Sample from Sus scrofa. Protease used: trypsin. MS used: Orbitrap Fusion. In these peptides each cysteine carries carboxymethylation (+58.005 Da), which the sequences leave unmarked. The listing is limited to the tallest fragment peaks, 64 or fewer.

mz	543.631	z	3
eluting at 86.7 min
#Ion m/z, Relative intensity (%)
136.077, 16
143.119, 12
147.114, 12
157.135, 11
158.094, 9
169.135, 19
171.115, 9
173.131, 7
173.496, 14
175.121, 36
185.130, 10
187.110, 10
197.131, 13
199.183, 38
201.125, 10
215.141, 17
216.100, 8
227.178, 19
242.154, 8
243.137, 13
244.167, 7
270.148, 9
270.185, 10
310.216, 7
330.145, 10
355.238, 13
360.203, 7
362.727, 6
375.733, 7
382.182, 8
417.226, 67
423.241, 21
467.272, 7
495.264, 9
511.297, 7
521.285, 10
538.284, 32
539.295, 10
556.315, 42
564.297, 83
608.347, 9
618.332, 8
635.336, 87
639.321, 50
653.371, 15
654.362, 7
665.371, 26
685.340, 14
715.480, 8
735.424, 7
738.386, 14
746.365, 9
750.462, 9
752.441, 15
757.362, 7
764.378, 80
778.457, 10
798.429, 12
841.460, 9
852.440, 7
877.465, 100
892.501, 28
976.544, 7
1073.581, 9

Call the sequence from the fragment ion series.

Charge 3+ and m/z 543.631 put the neutral mass of the precursor at 1627.871 Da.

Beginning at water plus a proton (19.018), read the y ions from the C-terminus:
y1 175.121: +156.103 = R
y3 360.203: +185.082 = a gap that fits A + N, or G + Q (order open)
y4 417.226: +57.023 = G
y5 564.297: +147.071 = F
y6 635.336: +71.039 = A
y7 764.378: +129.042 = E
y8 877.465: +113.087 = L/I
y10 1073.581: +196.116 = a gap that fits P + V (order open)
MH+ exceeds the last y ion by 555.30, corresponding to an open gap

The b series is read from the N-terminus and starts from a proton (1.007):
b2 227.178: +226.171 = perhaps L/I + L/I
b3 355.238: +128.060 = Q
b5 556.315: +201.077 = a gap that fits N + S (order open)
b6 653.371: +97.056 = P
b7 752.441: +99.070 = V

These singly charged ions give only part of the sequence: [226.171]Q[201.077]PVLEAFG[185.082]R. Any L could be I.

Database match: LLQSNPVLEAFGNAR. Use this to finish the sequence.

226.171 Da is LL, whose residues add up to 226.168.
201.077 Da is SN, whose residues add up to 201.075.
185.082 Da is NA, whose residues add up to 185.080.
Whole peptide: calculated 1627.868 Da, measured 1627.871.

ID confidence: 99%
Peaks accounted for: y8 = 877.465; y6 = 635.336; y5 = 564.297; y7 = 764.378; y4 = 417.226; b5 = 556.315; a2 = 199.183; y1 = 175.121; b2 = 227.178; int PV-CO = 169.135; int LE-CO = 215.141; b6 = 653.371; b7 = 752.441; int LE = 243.137; int PV = 197.131; b3 = 355.238; int QSN = 330.145; b5-NH3 = 539.295; y7-H2O = 746.365; y1-NH3 = 158.094; y10 = 1073.581; int LQ = 242.154; int QS = 216.100; b9-H2O = 976.544; int PVL = 310.216; y3 = 360.203